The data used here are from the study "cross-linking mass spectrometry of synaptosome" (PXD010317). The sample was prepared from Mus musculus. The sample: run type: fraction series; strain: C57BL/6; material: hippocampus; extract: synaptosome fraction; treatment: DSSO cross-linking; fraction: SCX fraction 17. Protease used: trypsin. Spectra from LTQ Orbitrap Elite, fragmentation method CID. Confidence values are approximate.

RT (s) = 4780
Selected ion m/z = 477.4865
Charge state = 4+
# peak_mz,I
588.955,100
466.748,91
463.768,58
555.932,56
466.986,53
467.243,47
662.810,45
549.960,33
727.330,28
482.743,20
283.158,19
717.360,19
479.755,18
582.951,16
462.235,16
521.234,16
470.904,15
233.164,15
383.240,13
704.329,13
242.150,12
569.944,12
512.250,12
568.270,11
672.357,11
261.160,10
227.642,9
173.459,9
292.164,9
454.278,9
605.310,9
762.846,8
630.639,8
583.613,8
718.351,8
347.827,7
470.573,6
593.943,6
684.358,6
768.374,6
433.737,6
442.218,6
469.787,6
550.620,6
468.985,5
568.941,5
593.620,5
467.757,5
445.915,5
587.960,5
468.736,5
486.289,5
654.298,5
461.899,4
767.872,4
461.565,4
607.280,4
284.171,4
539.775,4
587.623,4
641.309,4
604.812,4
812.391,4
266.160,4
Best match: [+43.0058]-VVMVTRHPDMDEAVHK [70%]
Peak assignments:
* 227.64 = y4(2+)
* 242.15 = b2
* 266.16 = y2-18
* 283.16 = y5-18(2+)
* 284.17 = y2
* 292.16 = y5(2+)
* 347.83 = y9(3+)
* 383.24 = y3
* 433.74 = b7(2+)
* 454.28 = y4
* 512.25 = y13(3+)
* 521.23 = y9(2+)
* 539.78 = b9(2+)
* 555.93 = y14(3+)
* 588.96 = y15(3+)
* 654.30 = b11-17(2+)
* 662.81 = b11(2+)
* 718.35 = y12(2+)
* 727.33 = b12(2+)
* 762.85 = b13(2+)
* 767.87 = y13(2+)
* 768.37 = y13(2+) isotope
* 812.39 = b14(2+)